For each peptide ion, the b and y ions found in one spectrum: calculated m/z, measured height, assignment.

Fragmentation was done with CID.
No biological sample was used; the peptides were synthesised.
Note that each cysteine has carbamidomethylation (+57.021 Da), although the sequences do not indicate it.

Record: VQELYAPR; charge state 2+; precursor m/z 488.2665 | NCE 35
748.399[100] "y6",
704.361[8] "b6",
633.324[11] "b5",
619.356[25] "y5",
506.272[34] "y4",
470.261[23] "b4",
438.732[10] "y7++",
357.177[18] "b3",
343.209[23] "y3",
272.172[12] "y2",
228.134[36] "b2"

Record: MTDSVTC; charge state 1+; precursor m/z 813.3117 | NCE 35
682.271[3] "y6",
635.271[84] "b6",
581.224[19] "y5",
534.223[100] "b5",
466.197[9] "y4",
435.154[10] "b4",
379.165[11] "y3",
348.122[13] "b3",
280.096[43] "y2",
233.095[4] "b2"

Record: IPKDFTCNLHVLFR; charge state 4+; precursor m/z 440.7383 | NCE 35
711.353[3] "y11++",
613.803[1] "b10++",
549.621[100] "y13+++",
529.782[3] "y8++",
517.270[5] "y12+++",
435.271[1] "y3",
431.710[1] "b7++"

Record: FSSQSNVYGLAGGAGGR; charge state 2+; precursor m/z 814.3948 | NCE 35
1453.671[1] "b16",
1396.649[1] "b15",
1339.628[6] "b14",
1306.650[1] "y14",
1268.591[1] "b13",
1211.569[5] "b12",
1178.591[16] "y13",
1154.548[16] "b11",
1091.559[13] "y12",
1083.510[16] "b10",
977.516[15] "y11",
970.427[2] "b9",
913.405[12] "b8",
878.448[100] "y10",
750.342[21] "b7",
740.861[2] "y16++",
715.385[74] "y9",
697.345[15] "y15++",
658.363[10] "y8",
653.829[3] "y14++",
651.273[3] "b6",
546.283[10] "y12++",
545.279[54] "y7",
537.230[2] "b5",
474.242[45] "y6",
450.198[3] "b4",
417.220[9] "y5",
360.199[3] "y4",
289.162[6] "y3"

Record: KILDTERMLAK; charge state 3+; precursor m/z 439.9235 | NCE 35
595.334[89] "y10++",
586.329[18] "b10++",
550.810[5] "b9++",
538.792[100] "y9++",
482.250[6] "y8++",
470.297[9] "b4",
462.274[1] "y4",
428.748[6] "b7++",
424.737[70] "y7++",
374.213[2] "y6++",
309.691[3] "y5++",
242.186[2] "b2",
218.150[2] "y2",
147.113[4] "y1"

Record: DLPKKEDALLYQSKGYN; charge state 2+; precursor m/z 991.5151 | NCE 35
1528.764[10] "y13",
1501.790[4] "b13",
1414.758[15] "b12",
1400.669[10] "y12",
1286.699[20] "b11",
1271.627[7] "y11",
1156.600[30] "y10",
1123.636[24] "b10",
1085.563[8] "y9",
1010.552[11] "b9",
972.479[15] "y8",
934.002[100] "y16++",
925.488[80] "b16++",
897.468[6] "b8",
877.460[59] "y15++",
859.394[35] "y7",
843.957[9] "b15++",
828.933[4] "y14++",
826.430[24] "b7",
815.446[23] "b14++",
764.886[4] "y13++",
751.398[1] "b13++",
711.404[9] "b6",
696.331[8] "y6",
582.361[3] "b5",
568.273[12] "y5",
481.241[5] "y4"

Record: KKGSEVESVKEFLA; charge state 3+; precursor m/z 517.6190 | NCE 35
944.505[2] "b9",
922.488[3] "y8",
845.436[4] "b8",
793.445[14] "y7",
758.404[14] "b7",
731.401[100] "b13++",
711.877[11] "y13++",
706.413[5] "y6",
674.859[34] "b12++",
647.830[2] "y12++",
629.362[7] "b6",
619.319[2] "y11++",
607.345[12] "y5",
601.325[4] "b11++",
536.803[3] "b10++",
530.293[3] "b5",
511.282[4] "y9++",
479.250[46] "y4",
472.756[76] "b9++",
461.748[7] "y8++",
423.222[8] "b8++",
401.251[3] "b4",
397.226[4] "y7++",
379.706[9] "b7++",
353.710[1] "y6++",
350.207[1] "y3",
315.184[5] "b6++",
203.139[3] "y2",
201.129[4] "b4++"

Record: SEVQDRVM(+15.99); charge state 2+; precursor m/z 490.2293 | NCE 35
814.405[47] "b7",
763.377[74] "y6",
715.337[23] "b6",
664.308[94] "y5",
559.236[8] "b5",
536.250[57] "y4",
446.713[3] "y7++",
444.209[15] "b4",
421.223[15] "y3",
407.706[2] "b7++",
382.192[100] "y6++",
332.658[4] "y5++",
316.150[35] "b3",
265.122[19] "y2",
217.082[74] "b2",
166.053[19] "y1"

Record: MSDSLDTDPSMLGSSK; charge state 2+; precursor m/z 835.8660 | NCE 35
1524.619[2] "b15",
1452.652[3] "y14",
1437.587[3] "b14",
1350.555[2] "b13",
1337.625[8] "y13",
1293.534[15] "b12",
1250.593[14] "y12",
1180.450[9] "b11",
1137.509[85] "y11",
1049.409[2] "b10",
1022.482[42] "y10",
962.377[2] "b9",
921.435[43] "y9",
865.324[41] "b8",
806.408[100] "y8",
770.346[5] "y15++",
750.297[13] "b7",
726.830[3] "y14++",
709.355[4] "y7",
669.316[2] "y13++",
649.250[18] "b6",
625.800[1] "y12++",
622.323[5] "y6",
534.223[13] "b5",
491.282[14] "y5",
421.139[4] "b4",
403.707[5] "y8++",
378.198[14] "y4",
334.107[3] "b3",
321.177[2] "y3"